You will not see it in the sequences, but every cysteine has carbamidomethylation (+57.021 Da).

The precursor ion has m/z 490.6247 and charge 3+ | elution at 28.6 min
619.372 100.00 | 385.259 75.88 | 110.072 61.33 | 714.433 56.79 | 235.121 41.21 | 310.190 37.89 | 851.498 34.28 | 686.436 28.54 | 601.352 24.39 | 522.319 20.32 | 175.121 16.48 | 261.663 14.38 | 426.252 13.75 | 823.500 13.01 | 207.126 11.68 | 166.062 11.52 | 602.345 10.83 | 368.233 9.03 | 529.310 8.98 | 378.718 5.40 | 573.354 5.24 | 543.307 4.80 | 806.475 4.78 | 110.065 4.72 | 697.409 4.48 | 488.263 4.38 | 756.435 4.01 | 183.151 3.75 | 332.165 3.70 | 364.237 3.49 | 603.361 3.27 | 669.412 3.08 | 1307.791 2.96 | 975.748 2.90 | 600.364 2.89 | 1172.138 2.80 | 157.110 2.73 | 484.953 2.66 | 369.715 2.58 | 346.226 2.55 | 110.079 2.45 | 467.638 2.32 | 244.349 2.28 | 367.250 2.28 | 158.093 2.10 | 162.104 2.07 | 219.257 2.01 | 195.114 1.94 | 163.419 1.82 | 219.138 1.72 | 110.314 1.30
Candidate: RPYALLHPHPLR (confident)
Mods: none
Molecular formula: C69H108N22O14
Monoisotopic mass: 1468.8415 Da
Mass error: +7.3 ppm
Bond coverage: 7 of 11
Neutral mass: 1468.852 Da
Peak labels: 175.121 y1 | 385.259 y3 | 522.319 y4 | 261.663 y4(2+) | 619.372 y5 | 310.190 y5(2+) | 756.435 y6 | 378.718 y6(2+) | 488.263 b4 | 601.352 b5 | 714.433 b6 | 851.498 b7 | 426.252 b7(2+) | 543.307 b9(2+) | 157.110 y1-H2O | 158.093 y1-NH3 | 367.250 y3-H2O | 368.233 y3-NH3 | 602.345 y5-NH3 | 697.409 b6-NH3 | 573.354 a5 | 686.436 a6 | 823.500 a7 | 484.953 p-NH3(3+) | 207.126 int(HP-CO) | 235.121 int(HP) | 332.165 int(PYA) | 364.237 int(LLH) | 110.072 immonium H

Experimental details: Species: Homo sapiens. The protease used was trypsin. The technique used to fragment the peptides was HCD.